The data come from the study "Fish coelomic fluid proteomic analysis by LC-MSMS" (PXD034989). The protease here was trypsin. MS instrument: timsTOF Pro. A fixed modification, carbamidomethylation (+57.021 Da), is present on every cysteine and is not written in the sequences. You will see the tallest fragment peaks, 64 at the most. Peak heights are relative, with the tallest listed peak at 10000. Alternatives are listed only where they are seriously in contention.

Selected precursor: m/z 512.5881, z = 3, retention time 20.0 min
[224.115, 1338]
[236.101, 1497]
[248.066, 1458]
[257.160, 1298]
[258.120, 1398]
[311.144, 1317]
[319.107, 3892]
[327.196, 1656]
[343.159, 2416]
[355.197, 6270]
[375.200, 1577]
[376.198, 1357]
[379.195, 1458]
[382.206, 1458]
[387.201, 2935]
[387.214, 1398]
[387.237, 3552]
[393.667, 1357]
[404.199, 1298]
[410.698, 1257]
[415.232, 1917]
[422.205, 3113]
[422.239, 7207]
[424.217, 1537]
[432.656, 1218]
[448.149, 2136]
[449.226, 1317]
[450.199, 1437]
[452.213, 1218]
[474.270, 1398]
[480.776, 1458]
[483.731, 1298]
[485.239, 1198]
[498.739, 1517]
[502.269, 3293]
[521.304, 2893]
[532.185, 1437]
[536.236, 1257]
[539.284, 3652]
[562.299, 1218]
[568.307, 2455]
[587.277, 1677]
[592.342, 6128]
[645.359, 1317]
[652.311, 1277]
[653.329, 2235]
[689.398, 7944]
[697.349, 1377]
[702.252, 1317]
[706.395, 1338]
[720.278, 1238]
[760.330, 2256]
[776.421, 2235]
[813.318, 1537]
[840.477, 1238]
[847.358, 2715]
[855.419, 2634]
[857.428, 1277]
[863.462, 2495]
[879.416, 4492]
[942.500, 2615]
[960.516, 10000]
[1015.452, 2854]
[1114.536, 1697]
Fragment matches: y9 = 960.52, y6 = 689.40, y3 = 422.24, internal EKP = 355.20, y5 = 592.34, b3 = 319.11, internal PSSPAV = 539.28, y4 = 521.30, b10 = 1015.45, b8 = 847.36, y9-H2O = 942.50, y8 = 863.46, internal SSPA = 343.16, b7 = 760.33, y7 = 776.42, b4 = 448.15, internal PAVF = 415.23, internal VFQ = 375.20, b2 = 248.07, y2-H2O = 257.16
Ranking:
  CSAEKPSSPAVFQK, secure, 99%
Modifications: only the fixed ones | Formula: C66H106N18O22S | Calculated monoisotopic mass: 1534.7450 Da | Mass error: -1.6 ppm | Backbone bonds with an ion: 10 of 13 | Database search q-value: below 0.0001 | Order not shown by the fragments: C1-S2, F12-K14